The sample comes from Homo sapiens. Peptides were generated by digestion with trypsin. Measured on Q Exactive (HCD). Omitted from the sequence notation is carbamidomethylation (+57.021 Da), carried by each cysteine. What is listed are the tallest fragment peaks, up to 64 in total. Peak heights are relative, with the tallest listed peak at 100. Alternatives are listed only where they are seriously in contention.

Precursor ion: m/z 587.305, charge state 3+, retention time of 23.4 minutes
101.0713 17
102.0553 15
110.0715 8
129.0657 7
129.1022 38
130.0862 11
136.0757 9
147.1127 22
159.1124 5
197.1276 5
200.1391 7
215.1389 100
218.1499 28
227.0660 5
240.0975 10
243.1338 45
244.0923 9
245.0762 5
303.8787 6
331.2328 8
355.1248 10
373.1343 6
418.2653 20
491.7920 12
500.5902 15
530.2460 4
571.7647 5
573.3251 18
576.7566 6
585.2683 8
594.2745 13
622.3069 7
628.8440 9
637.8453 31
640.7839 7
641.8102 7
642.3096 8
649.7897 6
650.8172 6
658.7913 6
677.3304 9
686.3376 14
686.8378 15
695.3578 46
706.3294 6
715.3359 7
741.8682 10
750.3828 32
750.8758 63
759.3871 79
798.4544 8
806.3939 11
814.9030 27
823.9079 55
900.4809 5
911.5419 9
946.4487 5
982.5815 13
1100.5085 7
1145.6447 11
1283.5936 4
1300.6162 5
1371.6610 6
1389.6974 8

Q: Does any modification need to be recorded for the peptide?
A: None to report.

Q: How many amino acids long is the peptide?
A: Number of residues: 15.

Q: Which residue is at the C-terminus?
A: Lysine, K.

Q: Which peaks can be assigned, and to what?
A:
147.1127  y1
218.1499  y2
331.2328  y3
418.2653  y4
798.4544  y7
911.5419  y8
982.5815  y9
491.7920  y9^2
1145.6447  y10
573.3251  y10^2
637.8453  y11^2
1389.6974  y12
695.3578  y12^2
759.3871  y13^2
823.9079  y14^2
243.1338  b2
715.3359  b12^2
129.1022  y1-H2O
130.0862  y1-NH3
200.1391  y2-H2O
628.8440  y11-H2O^2
686.8378  y12-NH3^2
750.3828  y13-H2O^2
750.8758  y13-NH3^2
814.9030  y14-H2O^2
706.3294  b12-H2O^2
215.1389  a2
227.0660  int DE-H2O
244.0923  int QD
245.0762  int DE
355.1248  int EQD-H2O
373.1343  int EQD
101.0713  immonium Q
102.0553  immonium E
110.0715  immonium H
136.0757  immonium Y

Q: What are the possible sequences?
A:
* LEQDEYALRSHSLAK: almost certain, 99%

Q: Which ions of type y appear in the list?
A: y1, y2, y3, y4, y7, y8, y9, y10, y11, y12, y13 and y14.